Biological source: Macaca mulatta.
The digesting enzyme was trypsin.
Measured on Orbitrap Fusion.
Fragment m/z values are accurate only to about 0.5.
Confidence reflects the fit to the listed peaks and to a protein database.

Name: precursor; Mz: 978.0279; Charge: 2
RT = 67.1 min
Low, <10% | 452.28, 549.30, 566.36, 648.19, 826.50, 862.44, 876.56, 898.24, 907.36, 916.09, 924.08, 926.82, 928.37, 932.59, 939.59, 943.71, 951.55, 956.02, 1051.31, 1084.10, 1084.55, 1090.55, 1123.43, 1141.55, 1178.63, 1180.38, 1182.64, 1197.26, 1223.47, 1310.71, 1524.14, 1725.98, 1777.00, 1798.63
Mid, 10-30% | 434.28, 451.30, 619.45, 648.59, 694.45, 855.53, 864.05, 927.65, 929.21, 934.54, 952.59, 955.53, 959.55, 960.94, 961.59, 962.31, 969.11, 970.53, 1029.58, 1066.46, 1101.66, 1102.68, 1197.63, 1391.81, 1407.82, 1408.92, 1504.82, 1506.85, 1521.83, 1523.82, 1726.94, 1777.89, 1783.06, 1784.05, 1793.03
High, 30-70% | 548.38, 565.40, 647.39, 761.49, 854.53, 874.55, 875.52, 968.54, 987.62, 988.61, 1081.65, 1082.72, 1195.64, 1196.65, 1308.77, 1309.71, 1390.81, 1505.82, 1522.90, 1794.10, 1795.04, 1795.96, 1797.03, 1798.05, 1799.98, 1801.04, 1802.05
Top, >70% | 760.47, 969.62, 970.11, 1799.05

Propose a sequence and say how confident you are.
[+304.2071]-ENVLNINC[+57.0215]ENK[+304.2071] (99%)

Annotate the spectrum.
434.28  b1
451.30  y1
452.28  y1 M+1
548.38  b2
549.30  b2 M+1
565.40  y2
566.36  y2 M+1
619.45  a3
647.39  b3
694.45  y3
760.47  b4
761.49  b4 M+1
854.53  y4
855.53  y4 M+1
874.55  b5
875.52  b5 M+1
951.55  y5-NH3
968.54  y5
969.11  precursor-H2O²⁺
987.62  b6
988.61  b6 M+1
1081.65  y6
1082.72  y6 M+1
1101.66  b7
1102.68  b7 M+1
1178.63  y7-NH3
1195.64  y7
1196.65  y7 M+1
1308.77  y8
1309.71  y8 M+1
1390.81  b9
1391.81  b9 M+1
1407.82  y9
1504.82  b10
1521.83  y10

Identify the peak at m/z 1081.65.
The annotation at m/z 1081.65 is y6, which stands for the last 6 residues (INCENK), charge 1+.

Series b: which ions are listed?
b1, b2, b3, b4, b5, b6, b7, b9 and b10.

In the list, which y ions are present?
y1, y2, y3, y4, y5, y6, y7, y8, y9 and y10.

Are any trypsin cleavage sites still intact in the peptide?
None present.